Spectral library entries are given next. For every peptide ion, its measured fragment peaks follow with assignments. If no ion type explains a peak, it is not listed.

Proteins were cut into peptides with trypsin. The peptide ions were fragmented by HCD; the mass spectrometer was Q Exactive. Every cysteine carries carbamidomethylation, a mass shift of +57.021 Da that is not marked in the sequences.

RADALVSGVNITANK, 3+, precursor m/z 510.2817
72.082/72 "imm. V";
74.061/4 "y1²⁺";
84.082/21 "imm. K-NH3";
86.097/100 "imm. L/I";
87.056/7 "imm. N";
88.040/10 "imm. D";
129.102/32 "y1-H2O";
130.087/7 "y1-NH3";
147.113/11 "y1";
244.128/3 "y2-NH3";
261.156/6 "y2";
332.193/4 "y3";
414.210/12 "b4";
433.241/10 "y4";
499.300/4 "a5";
527.295/27 "b5";
598.371/3 "a6";
626.363/6 "b6";
660.365/6 "y6";
770.414/5 "b8"
Probability correct: 90%

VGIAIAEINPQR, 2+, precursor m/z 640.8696
101.071/4 "imm. Q";
102.055/4 "imm. E";
129.102/10 "a2";
143.118/8 "int(GI-CO)";
157.097/7 "b2";
157.133/12 "int(IA-CO)";
171.113/7 "int(GI)";
175.119/15 "y1";
185.128/13 "int(IA)";
226.118/3 "int(PQ)";
228.134/5 "int(IN)";
242.149/22 "int(GIA)";
242.185/3 "a3";
256.165/2 "int(AIA)";
270.181/31 "b3";
298.212/2 "int(IAI)";
313.223/20 "a4";
341.218/44 "b4";
355.233/10 "int(GIAI)";
383.202/7 "y3-NH3";
385.207/2 "int(AIAE)";
400.229/21 "y3";
454.302/4 "b5";
497.246/3 "y4-NH3";
514.273/23 "y4";
627.357/23 "y5";
654.376/3 "b7";
756.399/35 "y6";
810.415/2 "y7-NH3";
827.435/100 "y7";
923.489/3 "y8-NH3";
940.520/37 "y8";
1011.556/28 "y9";
1181.655/3 "y11"
Probability correct: 99%

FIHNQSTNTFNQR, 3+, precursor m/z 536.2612
84.045/38 "imm. Q-NH3";
86.097/91 "imm. L/I";
87.056/25 "imm. N";
101.071/7 "imm. Q";
110.071/100 "imm. H";
120.081/79 "imm. F";
158.093/8 "y1-NH3";
175.119/54 "y1";
233.164/26 "a2";
303.176/12 "y2";
398.216/7 "b3";
417.220/47 "y3";
564.285/39 "y4";
640.317/7 "b5";
665.333/21 "y5";
779.372/15 "y6"
Probability correct: 99%

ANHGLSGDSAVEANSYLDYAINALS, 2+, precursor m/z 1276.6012
186.087/21 "b2";
219.133/11 "y2";
228.133/16 "int(IN)";
235.107/7 "int(YA)";
251.101/9 "int(SY)";
279.096/8 "int(DY)";
299.170/100 "int(AIN)";
323.144/11 "b3";
350.133/20 "int(DYA)";
370.207/43 "int(AINA)";
380.166/12 "b4";
392.180/15 "int(YLD)";
404.212/8 "y4";
412.254/12 "int(INAL)";
463.217/16 "int(LDYA)";
479.212/9 "int(SYLD)";
493.250/26 "b5";
562.272/7 "b6-H2O";
580.282/15 "b6";
696.807/7 "b15-H2O²⁺";
705.813/8 "b15²⁺";
752.328/30 "b8";
778.341/7 "b16-H2O²⁺";
778.836/8 "b16-NH3²⁺";
839.360/15 "b9";
892.390/26 "b10-H2O";
901.399/25 "b18²⁺";
910.397/32 "b10";
974.422/12 "b19-NH3²⁺";
981.467/8 "a11";
982.931/13 "b19²⁺";
992.439/10 "b11-NH3";
1009.463/82 "b11";
1009.934/16 "b20-NH3²⁺";
1018.451/18 "b20²⁺";
1074.993/8 "b21²⁺";
1138.507/50 "b12";
1159.023/15 "b23-NH3²⁺";
1167.531/37 "b23²⁺";
1209.546/39 "b13";
1323.589/32 "b14";
1392.615/9 "b15-H2O";
1410.619/15 "b15";
1555.668/13 "b16-H2O";
1573.682/18 "b16";
1686.765/28 "b17";
1801.794/24 "b18";
1964.868/21 "b19";
2035.902/22 "b20";
2148.983/13 "b21"
Probability correct: 99%

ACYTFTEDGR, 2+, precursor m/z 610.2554
120.080/8 "imm. F";
136.075/76 "imm. Y";
175.118/44 "y1";
204.080/33 "a2";
232.075/100 "b2";
232.140/58 "y2";
347.167/15 "y3";
395.137/14 "b3";
577.257/46 "y5";
724.323/44 "y6";
825.371/69 "y7";
988.435/58 "y8"
Probability correct: 99%